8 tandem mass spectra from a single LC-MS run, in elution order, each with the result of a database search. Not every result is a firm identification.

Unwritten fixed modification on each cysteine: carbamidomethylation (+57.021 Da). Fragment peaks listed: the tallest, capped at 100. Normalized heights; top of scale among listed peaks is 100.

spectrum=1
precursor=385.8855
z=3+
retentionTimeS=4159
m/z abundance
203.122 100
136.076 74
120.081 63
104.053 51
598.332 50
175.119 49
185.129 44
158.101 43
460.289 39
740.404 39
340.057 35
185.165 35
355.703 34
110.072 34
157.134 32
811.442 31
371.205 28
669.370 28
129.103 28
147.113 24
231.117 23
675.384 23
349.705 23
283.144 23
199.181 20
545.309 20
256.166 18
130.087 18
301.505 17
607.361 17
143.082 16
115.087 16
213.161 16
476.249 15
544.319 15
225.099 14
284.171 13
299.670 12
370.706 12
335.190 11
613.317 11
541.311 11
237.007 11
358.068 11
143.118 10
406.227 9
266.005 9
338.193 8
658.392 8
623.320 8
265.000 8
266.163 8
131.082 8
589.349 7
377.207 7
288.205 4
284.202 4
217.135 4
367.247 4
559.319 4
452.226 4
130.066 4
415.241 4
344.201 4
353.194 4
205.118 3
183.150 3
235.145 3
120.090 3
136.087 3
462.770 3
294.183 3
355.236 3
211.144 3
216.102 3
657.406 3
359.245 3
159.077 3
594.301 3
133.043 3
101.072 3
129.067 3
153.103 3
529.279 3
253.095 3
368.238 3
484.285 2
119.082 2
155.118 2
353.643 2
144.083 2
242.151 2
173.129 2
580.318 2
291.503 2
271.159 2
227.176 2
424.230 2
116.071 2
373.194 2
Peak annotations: 203.122 is a(2), 104.053 is imm. M, 598.332 is y(6), 740.404 is y(8), 110.072 is imm. H, 811.442 is y(9), 371.205 is y(3), 669.370 is y(7), 129.103 is y(1)-H2O, 147.113 is y(1), 231.117 is b(2), 256.166 is int(LAA), 130.087 is y(1)-NH3, 284.171 is y(2), 299.670 is y(6)(2+), 370.706 is y(8)(2+), 335.190 is y(7)(2+), 541.311 is y(5), 406.227 is y(9)(2+), 266.163 is y(2)-H2O, 415.241 is b(4), 344.201 is b(3), 353.194 is y(3)-H2O, 462.770 is y(10)(2+), 355.236 is int(VLAA), 484.285 is y(4), 580.318 is y(6)-H2O, 271.159 is y(5)(2+)
Top candidate: MVLAAAGGISHK isolated at M+1 [99%]
Explained intensity: 39%
Order taken from the database: M1-V2

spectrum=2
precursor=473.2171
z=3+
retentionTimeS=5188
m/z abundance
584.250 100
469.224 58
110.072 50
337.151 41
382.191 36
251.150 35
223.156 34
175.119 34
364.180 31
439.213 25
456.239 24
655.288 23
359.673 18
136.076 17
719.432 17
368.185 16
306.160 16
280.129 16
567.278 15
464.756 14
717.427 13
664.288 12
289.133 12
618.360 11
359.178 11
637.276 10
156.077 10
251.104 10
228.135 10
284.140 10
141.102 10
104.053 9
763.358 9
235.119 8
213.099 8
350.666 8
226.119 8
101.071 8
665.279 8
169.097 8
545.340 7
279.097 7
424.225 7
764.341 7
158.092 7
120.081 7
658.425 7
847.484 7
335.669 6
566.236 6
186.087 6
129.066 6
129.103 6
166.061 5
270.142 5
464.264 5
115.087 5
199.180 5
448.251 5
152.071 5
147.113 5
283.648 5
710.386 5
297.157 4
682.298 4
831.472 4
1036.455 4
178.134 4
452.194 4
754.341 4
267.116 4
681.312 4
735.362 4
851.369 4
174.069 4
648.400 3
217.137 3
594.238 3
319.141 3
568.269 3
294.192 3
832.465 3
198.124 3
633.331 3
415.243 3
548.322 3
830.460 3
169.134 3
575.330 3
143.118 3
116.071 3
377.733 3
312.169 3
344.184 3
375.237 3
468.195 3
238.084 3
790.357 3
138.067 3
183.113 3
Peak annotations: 584.250 is y(4), 469.224 is y(3), 110.072 is imm. H, 382.191 is b(3), 251.150 is b(2), 223.156 is a(2), 175.119 is y(1), 364.180 is b(3)-H2O, 439.213 is b(4), 655.288 is y(5), 136.076 is imm. Y, 306.160 is y(2), 664.288 is b(6), 289.133 is y(2)-NH3, 637.276 is y(5)-H2O, 251.104 is int(DY-CO), 284.140 is b(5)(2+), 104.053 is imm. M, 763.358 is b(7), 101.071 is imm. Q, 279.097 is int(DY), 158.092 is y(1)-NH3, 566.236 is y(4)-H2O, 186.087 is int(GQ), 1036.455 is y(9), 452.194 is y(3)-NH3, 735.362 is a(7), 851.369 is y(7), 319.141 is y(5)-H2O(2+)
Top candidate: HIMGQN[-17.0265]VADYMR [70%]

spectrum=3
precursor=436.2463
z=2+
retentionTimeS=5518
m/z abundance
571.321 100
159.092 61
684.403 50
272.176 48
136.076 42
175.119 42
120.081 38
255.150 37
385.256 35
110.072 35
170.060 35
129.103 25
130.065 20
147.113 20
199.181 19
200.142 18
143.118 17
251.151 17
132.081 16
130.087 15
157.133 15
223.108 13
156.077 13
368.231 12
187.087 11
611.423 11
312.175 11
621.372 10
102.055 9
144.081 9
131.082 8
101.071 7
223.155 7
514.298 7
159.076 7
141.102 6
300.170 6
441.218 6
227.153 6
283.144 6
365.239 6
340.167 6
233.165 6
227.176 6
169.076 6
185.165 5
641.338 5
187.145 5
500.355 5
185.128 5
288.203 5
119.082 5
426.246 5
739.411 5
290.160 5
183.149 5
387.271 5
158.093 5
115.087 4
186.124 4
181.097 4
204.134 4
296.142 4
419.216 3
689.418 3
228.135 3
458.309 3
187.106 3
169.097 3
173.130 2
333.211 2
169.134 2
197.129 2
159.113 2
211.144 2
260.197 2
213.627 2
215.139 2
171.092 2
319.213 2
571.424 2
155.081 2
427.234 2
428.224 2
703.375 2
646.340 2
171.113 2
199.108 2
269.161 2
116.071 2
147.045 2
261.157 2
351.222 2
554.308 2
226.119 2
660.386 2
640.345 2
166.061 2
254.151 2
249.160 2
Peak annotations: 571.321 is y(5), 159.092 is imm. W, 684.403 is y(6), 272.176 is a(2), 175.119 is y(1), 385.256 is y(3), 368.231 is y(3)-NH3, 102.055 is imm. E, 514.298 is y(4), 300.170 is b(2), 288.203 is y(2), 158.093 is y(1)-NH3, 427.234 is precursor-NH3(2+)
Top candidate: WLGEPLR isolated at M+1 [99%]
Explained intensity: 36%
Order taken from the database: none

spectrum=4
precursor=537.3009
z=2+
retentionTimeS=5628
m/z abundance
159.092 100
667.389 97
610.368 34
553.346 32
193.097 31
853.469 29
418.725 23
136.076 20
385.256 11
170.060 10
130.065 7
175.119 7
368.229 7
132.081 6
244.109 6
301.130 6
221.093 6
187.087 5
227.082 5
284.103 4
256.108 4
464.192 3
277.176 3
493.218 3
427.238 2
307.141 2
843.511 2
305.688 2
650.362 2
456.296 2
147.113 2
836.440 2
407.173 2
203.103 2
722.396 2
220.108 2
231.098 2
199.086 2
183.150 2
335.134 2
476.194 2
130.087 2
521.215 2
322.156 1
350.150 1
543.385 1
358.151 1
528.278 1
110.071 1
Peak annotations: -
Top candidate: no peptide assigned

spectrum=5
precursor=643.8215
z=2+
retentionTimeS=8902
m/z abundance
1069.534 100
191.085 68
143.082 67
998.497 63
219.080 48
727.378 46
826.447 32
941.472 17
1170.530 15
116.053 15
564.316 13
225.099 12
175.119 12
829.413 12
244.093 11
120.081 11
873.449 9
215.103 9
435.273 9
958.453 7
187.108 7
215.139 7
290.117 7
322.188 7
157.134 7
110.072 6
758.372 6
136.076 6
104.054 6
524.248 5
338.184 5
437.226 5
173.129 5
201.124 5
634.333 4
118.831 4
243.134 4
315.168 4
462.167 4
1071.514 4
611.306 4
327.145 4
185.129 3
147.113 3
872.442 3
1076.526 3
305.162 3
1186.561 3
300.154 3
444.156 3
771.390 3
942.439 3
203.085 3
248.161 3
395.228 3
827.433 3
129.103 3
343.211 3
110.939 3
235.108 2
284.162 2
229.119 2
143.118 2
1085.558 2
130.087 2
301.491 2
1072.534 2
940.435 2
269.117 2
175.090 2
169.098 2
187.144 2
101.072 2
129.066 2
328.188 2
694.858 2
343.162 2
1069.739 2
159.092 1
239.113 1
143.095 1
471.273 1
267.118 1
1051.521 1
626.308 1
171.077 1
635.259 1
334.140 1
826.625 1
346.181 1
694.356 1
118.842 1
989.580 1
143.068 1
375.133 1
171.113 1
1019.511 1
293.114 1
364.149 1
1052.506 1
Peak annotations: 829.413 is y(7), 120.081 is imm. F, 215.103 is b(2), 958.453 is y(8), 187.108 is a(2), 758.372 is y(6), 611.306 is y(5), 147.113 is y(1), 1186.561 is y(10), 248.161 is y(2), 395.228 is y(3), 129.103 is y(1)-H2O, 130.087 is y(1)-NH3, 940.435 is y(8)-H2O, 328.188 is b(3)
Top candidate: VDLEAFSEFTK isolated at M+1 [90%]
Explained intensity: 10%
Order taken from the database: S7-E8

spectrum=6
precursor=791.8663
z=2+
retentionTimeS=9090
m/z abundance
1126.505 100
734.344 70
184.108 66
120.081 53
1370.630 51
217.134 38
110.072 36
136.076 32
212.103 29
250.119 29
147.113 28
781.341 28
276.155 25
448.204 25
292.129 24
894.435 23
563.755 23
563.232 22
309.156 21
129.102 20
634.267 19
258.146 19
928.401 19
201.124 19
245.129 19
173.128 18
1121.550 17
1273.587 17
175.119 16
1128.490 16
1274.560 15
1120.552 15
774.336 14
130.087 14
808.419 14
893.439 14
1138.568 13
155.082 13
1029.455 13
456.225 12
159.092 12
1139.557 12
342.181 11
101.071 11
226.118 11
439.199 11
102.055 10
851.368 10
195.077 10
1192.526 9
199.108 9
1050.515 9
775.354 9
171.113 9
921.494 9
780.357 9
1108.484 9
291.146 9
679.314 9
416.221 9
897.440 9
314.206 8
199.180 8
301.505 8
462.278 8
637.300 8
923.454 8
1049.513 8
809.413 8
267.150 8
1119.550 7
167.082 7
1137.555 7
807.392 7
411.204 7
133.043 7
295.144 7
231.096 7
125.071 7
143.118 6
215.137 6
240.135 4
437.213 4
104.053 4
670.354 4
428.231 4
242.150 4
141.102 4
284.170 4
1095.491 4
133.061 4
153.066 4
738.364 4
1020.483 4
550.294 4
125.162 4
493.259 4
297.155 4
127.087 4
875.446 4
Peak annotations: 1126.505 is y(10), 734.344 is y(13)(2+), 184.108 is a(2), 120.081 is imm. F, 1370.630 is y(12), 217.134 is int(PF-CO), 212.103 is b(2), 147.113 is y(1), 781.341 is y(7), 276.155 is y(2), 448.204 is y(4), 292.129 is b(3)-NH3, 563.755 is y(10)(2+), 563.232 is y(5), 309.156 is b(3), 129.102 is y(1)-H2O, 634.267 is y(6), 258.146 is y(2)-H2O, 928.401 is y(8), 245.129 is int(PF), 1273.587 is y(11), 130.087 is y(1)-NH3, 1029.455 is y(9), 456.225 is b(4), 342.181 is int(PPF), 439.199 is b(4)-NH3, 102.055 is imm. E, 195.077 is b(2)-NH3, 199.108 is int(PT), 171.113 is int(PT-CO), 291.146 is b(3)-H2O, 679.314 is int(PTFFAD), 267.150 is int(FF-CO), 295.144 is int(FF), 428.231 is a(4)
Top candidate: NPPFPTFFADGDEK isolated at M+1 [99%]
Explained intensity: 57%
Order taken from the database: G11-D12

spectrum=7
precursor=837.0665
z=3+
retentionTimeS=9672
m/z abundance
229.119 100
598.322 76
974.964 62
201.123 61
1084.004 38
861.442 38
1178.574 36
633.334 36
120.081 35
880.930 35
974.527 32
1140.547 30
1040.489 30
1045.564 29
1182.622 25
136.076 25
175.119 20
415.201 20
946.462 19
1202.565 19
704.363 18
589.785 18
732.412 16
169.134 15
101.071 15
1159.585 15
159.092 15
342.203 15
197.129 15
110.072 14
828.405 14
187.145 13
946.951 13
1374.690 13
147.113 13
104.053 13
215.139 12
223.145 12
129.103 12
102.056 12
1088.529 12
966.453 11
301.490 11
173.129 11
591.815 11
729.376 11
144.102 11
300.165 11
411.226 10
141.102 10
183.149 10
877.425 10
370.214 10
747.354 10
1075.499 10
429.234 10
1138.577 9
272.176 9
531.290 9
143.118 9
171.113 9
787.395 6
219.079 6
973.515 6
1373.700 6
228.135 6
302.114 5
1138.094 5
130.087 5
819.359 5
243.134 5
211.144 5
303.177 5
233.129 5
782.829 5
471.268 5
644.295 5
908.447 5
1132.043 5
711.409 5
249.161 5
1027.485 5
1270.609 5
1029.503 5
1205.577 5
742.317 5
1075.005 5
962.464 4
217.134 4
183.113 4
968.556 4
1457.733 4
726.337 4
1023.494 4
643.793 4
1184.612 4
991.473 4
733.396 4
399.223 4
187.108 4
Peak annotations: 229.119 is b(2), 974.964 is y(18)(2+), 201.123 is a(2), 1084.004 is y(20)(2+), 861.442 is y(8), 633.334 is y(6), 120.081 is imm. F, 880.930 is y(16)(2+), 974.527 is y(9), 1140.547 is y(21)(2+), 1040.489 is y(19)(2+), 1045.564 is y(10), 1182.622 is y(11), 175.119 is y(1), 946.462 is y(17)(2+), 732.412 is y(7), 101.071 is imm. Q, 342.203 is b(3), 110.072 is imm. H, 828.405 is y(15)-H2O(2+), 104.053 is imm. M, 215.139 is int(EL-CO), 102.056 is imm. E, 966.453 is y(18)-NH3(2+), 591.815 is y(11)(2+), 729.376 is y(13)(2+), 411.226 is b(4)-H2O, 1075.499 is y(20)-NH3(2+), 429.234 is b(4), 219.079 is int(SM), 243.134 is int(EL), 471.268 is y(4)-H2O, 1132.043 is y(21)-NH3(2+), 1075.005 is y(20)-H2O(2+), 1457.733 is y(13), 399.223 is int(IEVG)
Top candidate: VELSMGMSTDFQHAIEVGSTNVR isolated at M+1 [99%]
Explained intensity: 55%
Order taken from the database: V1-E2, S8-D10, F11-Q12, G18-V22

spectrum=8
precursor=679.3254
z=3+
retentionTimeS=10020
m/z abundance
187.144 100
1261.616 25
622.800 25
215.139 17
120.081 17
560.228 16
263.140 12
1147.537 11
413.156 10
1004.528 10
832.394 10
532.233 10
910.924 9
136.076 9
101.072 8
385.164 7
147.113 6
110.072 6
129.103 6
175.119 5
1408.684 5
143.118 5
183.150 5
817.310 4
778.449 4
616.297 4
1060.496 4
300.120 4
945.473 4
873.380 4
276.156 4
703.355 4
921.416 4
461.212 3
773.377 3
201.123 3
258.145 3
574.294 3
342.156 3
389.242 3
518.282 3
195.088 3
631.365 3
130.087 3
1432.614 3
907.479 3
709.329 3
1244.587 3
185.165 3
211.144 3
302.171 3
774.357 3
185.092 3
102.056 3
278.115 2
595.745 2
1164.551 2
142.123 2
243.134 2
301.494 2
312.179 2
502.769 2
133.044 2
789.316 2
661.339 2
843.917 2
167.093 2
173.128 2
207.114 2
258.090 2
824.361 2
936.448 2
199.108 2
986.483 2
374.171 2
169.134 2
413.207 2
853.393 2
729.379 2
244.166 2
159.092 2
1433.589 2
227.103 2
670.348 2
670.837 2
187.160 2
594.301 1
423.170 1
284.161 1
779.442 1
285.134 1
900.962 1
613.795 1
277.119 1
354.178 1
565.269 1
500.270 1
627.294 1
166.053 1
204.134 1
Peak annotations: 187.144 is a(2), 1261.616 is y(10), 622.800 is y(10)-NH3(2+), 215.139 is b(2), 120.081 is imm. F, 1147.537 is y(9)-NH3, 1004.528 is y(8), 910.924 is y(15)(2+), 147.113 is y(1), 110.072 is imm. H, 129.103 is y(1)-H2O, 1408.684 is y(11), 616.297 is int(PEFLE), 276.156 is y(2), 773.377 is y(12)(2+), 201.123 is int(IS), 258.145 is y(2)-H2O, 342.156 is int(GHF), 389.242 is y(3), 518.282 is y(4), 195.088 is int(GH), 631.365 is y(5), 130.087 is y(1)-NH3, 907.479 is y(7), 1244.587 is y(10)-NH3, 302.171 is b(3), 774.357 is b(7), 102.056 is imm. E, 1164.551 is y(9), 243.134 is int(LE), 502.769 is y(8)(2+), 133.044 is imm. C(cam), 167.093 is int(GH-CO), 173.128 is int(IS-CO), 258.090 is int(PC), 199.108 is int(PE-CO), 374.171 is int(PEF), 729.379 is int(PEFLEI), 227.103 is int(PE), 284.161 is b(3)-H2O, 285.134 is int(HF), 277.119 is int(EF), 500.270 is y(4)-H2O, 627.294 is b(6)
Top candidate: TISMGHFPCPEFLEIEK isolated at M+1 [99%]
Explained intensity: 61%
Order taken from the database: T1-I2, M4-G5, E11-F12

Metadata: The sample: organism: Gallus gallus; fraction: high-pH fraction 7. The protease here was trypsin. Instrument = Q Exactive; fragmentation = HCD.